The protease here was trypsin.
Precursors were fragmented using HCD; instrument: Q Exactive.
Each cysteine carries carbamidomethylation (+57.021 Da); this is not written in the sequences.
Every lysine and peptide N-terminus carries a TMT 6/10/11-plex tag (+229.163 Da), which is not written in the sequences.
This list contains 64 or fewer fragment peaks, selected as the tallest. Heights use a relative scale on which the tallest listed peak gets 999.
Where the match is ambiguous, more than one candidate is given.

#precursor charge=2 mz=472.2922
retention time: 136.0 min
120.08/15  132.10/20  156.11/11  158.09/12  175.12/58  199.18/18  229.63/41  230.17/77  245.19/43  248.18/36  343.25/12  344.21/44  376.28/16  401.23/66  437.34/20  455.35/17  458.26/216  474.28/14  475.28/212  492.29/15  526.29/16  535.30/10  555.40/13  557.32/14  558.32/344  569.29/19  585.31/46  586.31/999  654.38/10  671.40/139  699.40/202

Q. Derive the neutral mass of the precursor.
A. A neutral mass of 942.570 Da follows from (m/z − 1.00728) × 2.

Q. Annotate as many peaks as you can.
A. 132.10 (y1+), 230.17 (cleaved tag), 245.19 (y2+), 344.21 (b1+), 401.23 (b2+), 458.26 (b3+), 558.32 (a4+), 569.29 (b4-NH3+), 586.31 (b4+), 671.40 (a5+), 699.40 (b5+)

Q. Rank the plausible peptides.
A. NGGQILI 99%

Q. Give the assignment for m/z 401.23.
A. The ion b2+ gives the peak at m/z 401.23; it corresponds to the first 2 residues (NG), charge 1+.

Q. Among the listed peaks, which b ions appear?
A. b1, b2, b3, b4 and b5.

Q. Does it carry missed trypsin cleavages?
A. No missed cleavages.

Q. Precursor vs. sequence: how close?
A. m/z (calc) = 472.2923; error = -0.3 ppm.